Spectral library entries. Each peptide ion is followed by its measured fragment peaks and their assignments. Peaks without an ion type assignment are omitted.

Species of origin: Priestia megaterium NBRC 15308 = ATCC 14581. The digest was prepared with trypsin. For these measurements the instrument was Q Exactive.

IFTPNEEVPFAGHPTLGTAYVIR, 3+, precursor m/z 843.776
175.119/8 y1, 181.097/3 internal TP-H2O,
199.108/2 internal TP, 212.103/11 internal PN,
217.134/3 internal PF-CO, 233.165/23 a2,
235.119/3 internal HP, 244.093/6 internal NE,
245.128/3 internal PF, 249.124/3 internal FT,
261.160/15 b2, 316.166/3 internal PFA,
341.145/10 internal PNE, 362.204/2 b3,
373.136/5 internal NEE, 373.185/3 internal PFAG,
470.190/8 internal PNEE, 510.246/16 internal PFAGH,
569.259/2 internal PNEEV, 605.332/2 y11-H2O++,
621.382/2 y5, 779.445/8 y7,
892.523/8 y8, 993.570/6 y9,
1072.616/6 y10-H2O, 1090.624/100 y10,
1227.690/3 y11, 1284.695/8 y12,
1581.856/5 y15-H2O, 1599.861/62 y15
Conf.: 0.99

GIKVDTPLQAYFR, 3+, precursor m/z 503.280
112.087/4 immonium R-NH3, 120.081/27 immonium F,
136.076/31 immonium Y, 143.118/43 a2,
158.092/16 y1-NH3, 171.112/9 b2,
175.119/54 y1, 183.149/25 internal PL-CO,
200.102/4 internal QA, 207.113/9 internal AY-CO,
211.144/11 internal PL, 235.107/7 internal AY,
305.160/25 y2-NH3, 322.187/29 y2,
339.202/9 internal PLQ, 356.204/8 b7++,
363.165/6 internal QAY, 380.266/5 b4-H2O,
398.280/7 b4, 444.245/23 internal KVDT,
468.225/12 y3-NH3, 485.250/49 y3,
495.288/5 b5-H2O, 513.303/18 b5,
539.258/6 y4-NH3, 556.287/100 y4,
596.339/47 b6-H2O, 614.350/70 b6,
667.320/45 y5-NH3, 684.346/85 y5,
693.392/19 b7-H2O, 797.428/13 y6
Conf.: 0.99

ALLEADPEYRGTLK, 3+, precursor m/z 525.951
129.102/11 y1-H2O, 130.086/10 y1-NH3,
147.113/10 y1, 157.133/56 a2,
185.128/21 b2, 187.071/2 internal AD,
197.128/2 internal TL-H2O, 199.108/3 internal PE-CO,
215.139/22 internal TL, 227.102/7 internal PE,
243.134/20 internal LE, 260.197/2 y2,
298.213/1 b3, 314.171/3 internal LEA,
418.266/1 y4, 429.198/2 internal LEAD,
546.267/3 internal PEYR, 574.372/1 y5,
704.336/5 internal PEYRGT, 719.419/2 y6-H2O,
720.405/2 y6-NH3, 737.431/20 y6,
866.473/5 y7, 945.511/13 y8-H2O,
946.503/3 y8-NH3, 963.525/100 y8,
1078.553/4 y9, 1149.589/5 y10,
1260.621/3 y11-H2O, 1278.633/3 y11
Conf.: 0.99

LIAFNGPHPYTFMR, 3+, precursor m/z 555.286
120.081/48 immonium F, 136.076/62 immonium Y,
155.081/7 internal GP, 157.134/19 internal IA-CO,
158.092/12 y1-NH3, 175.119/46 y1,
185.128/7 internal IA, 191.117/15 internal AF-CO,
199.180/72 a2, 207.123/4 internal PH-CO,
219.113/5 internal AF, 227.175/14 b2,
235.118/11 internal PH, 262.118/5 internal FN,
269.123/3 internal NGP, 467.222/6 y7-H2O++,
553.265/4 y9++, 717.345/8 y5,
796.380/3 y6-H2O, 797.356/6 y6-NH3,
814.390/100 y6, 951.447/6 y7,
1048.494/6 y8, 1202.529/9 y10-NH3
Conf.: 0.98